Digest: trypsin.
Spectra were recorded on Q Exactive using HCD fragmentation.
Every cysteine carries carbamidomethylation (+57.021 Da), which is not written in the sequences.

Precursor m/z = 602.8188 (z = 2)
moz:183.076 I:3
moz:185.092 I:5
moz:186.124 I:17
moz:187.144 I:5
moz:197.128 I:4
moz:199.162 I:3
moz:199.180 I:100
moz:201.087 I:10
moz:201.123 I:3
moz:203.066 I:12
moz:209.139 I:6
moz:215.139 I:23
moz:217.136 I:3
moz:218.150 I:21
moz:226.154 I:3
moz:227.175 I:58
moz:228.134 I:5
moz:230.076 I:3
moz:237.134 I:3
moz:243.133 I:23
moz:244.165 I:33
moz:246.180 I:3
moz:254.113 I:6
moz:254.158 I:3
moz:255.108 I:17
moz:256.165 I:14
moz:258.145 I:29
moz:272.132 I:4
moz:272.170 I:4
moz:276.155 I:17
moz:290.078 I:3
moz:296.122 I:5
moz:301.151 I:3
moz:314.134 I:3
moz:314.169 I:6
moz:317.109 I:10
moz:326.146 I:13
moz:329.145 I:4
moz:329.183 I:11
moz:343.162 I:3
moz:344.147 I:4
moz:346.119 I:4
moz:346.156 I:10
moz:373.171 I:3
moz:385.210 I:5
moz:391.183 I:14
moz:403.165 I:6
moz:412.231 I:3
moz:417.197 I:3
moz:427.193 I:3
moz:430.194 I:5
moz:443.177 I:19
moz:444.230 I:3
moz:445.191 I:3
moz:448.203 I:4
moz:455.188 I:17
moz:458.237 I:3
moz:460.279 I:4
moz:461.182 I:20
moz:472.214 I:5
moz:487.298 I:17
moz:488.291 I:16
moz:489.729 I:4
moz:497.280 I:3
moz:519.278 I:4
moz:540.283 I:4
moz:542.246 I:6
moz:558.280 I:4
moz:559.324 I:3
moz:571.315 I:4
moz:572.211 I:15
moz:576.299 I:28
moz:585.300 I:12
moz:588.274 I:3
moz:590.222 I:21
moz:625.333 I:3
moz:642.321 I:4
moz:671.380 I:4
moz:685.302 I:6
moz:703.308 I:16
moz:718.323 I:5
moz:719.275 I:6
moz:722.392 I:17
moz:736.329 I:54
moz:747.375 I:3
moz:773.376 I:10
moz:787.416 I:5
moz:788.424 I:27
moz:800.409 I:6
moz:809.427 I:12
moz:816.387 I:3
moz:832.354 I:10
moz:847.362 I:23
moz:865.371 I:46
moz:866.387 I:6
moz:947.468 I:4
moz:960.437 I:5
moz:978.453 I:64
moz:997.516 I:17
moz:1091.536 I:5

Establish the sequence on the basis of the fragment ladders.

The neutral mass is 1203.623 Da for the 2+ precursor at m/z 602.8188.

y ladder as read from the C-terminus, with water plus a proton (19.018) as the base:
y2 276.155: +257.137 = a mass that would fit E + K, or R + T
y3 391.183: +115.028 = D
y4 519.278: +128.095 = K
y5 576.299: +57.021 = G
y6 736.329: +160.030 = C(+57.02)
y7 865.371: +129.042 = E
y8 978.453: +113.082 = L/I
y9 1091.536: +113.083 = L/I
Remaining mass between the last y ion and MH+: 113.09 = L/I

Result: LLLECGKD[gap 257.137], incomplete where a mass is shown. Mass does not tell L from I, so L stands for either.

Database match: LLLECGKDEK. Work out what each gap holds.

The gap of 257.137 is EK, calculated 257.138.
Calculated mass 1203.617 Da; observed 1203.623 Da.

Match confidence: high, 99%
Assignments: {"internal-GK": 186.124, "a2": 199.180, "internal-LE-CO": 215.139, "b2": 227.175, "internal-LE": 243.133, "y2-H2O": 258.145, "y2": 276.155, "internal-EC": 290.078, "internal-GKD": 301.151, "internal-CGK": 346.156, "y3-H2O": 373.171, "y3": 391.183, "internal-LEC": 403.165, "internal-GKDE": 430.194, "internal-CGKD": 461.182, "y8(2+)": 489.729, "y4": 519.278, "y5": 576.299, "y6-H2O": 718.323, "y6": 736.329, "y7-H2O": 847.362, "y7": 865.371, "y8-H2O": 960.437, "y8": 978.453, "y9": 1091.536}